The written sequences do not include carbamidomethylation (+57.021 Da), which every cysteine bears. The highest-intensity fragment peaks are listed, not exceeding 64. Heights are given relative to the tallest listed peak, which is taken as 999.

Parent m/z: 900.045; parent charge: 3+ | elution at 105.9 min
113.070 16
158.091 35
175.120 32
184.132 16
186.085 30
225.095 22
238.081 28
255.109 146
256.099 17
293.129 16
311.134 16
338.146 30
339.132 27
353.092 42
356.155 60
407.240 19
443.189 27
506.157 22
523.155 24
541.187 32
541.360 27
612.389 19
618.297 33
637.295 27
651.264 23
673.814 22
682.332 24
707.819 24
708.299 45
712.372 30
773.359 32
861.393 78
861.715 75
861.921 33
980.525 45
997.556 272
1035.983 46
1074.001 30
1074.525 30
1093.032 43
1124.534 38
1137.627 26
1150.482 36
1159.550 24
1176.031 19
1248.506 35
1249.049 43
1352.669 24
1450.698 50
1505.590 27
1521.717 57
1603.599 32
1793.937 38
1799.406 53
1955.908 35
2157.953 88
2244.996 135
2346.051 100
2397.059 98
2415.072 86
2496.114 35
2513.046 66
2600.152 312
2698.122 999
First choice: NAS(ph)TSSDM(ox)SSLASQGT(ph)PSNSAPLRR (95%)
Molecular formula: C99H170N34O48P2S
Intensity explained: 67%
Bond coverage: 15 of 24
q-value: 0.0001
Annotated peaks:
113.070 16 ?
158.091 35 a2+
175.120 32 y1+
184.132 16 ?
186.085 30 b2+
225.095 22 ?
238.081 28 ?
255.109 146 b3-H3PO4+
256.099 17 ?
293.129 16 ?
311.134 16 ?
338.146 30 ?
339.132 27 ?
353.092 42 b3+
356.155 60 b4-H3PO4+
407.240 19 y7++
443.189 27 b5-H3PO4+
506.157 22 ?
523.155 24 b5-H2O+
541.187 32 ?
541.360 27 y4+
612.389 19 y5+
618.297 33 y11++
637.295 27 ?
651.264 23 ?
673.814 22 y12-NH3++
682.332 24 y12++
707.819 24 ?
708.299 45 ?
712.372 30 y14-H3PO4++
773.359 32 ?
861.393 78 ?
861.715 75 ?
861.921 33 ?
980.525 45 y9-NH3+
997.556 272 y9+
1035.983 46 y19++
1074.001 30 y21-H3PO4++
1074.525 30 ?
1093.032 43 ?
1124.534 38 y22-H3PO4++
1137.627 26 y11-H3PO4+
1150.482 36 b12-H3PO4+
1159.550 24 ?
1176.031 19 ?
1248.506 35 y23-NH3++
1249.049 43 ?
1352.669 24 ?
1450.698 50 y13+
1505.590 27 ?
1521.717 57 y14+
1603.599 32 b16-H3PO4+
1793.937 38 ?
1799.406 53 ?
1955.908 35 y18+
2157.953 88 y20+
2244.996 135 y21+
2346.051 100 y22+
2397.059 98 ?
2415.072 86 y23-H3PO4+
2496.114 35 ?
2513.046 66 y23+
2600.152 312 ?
2698.122 999 precursor+

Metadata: Experimental condition: organism: Hordeum vulgare; strain: Golden Promise; material: embryo; extract: phosphopeptide enrichment (HAMMOC, titania). Digestion: trypsin. The instrument was TripleTOF 5600.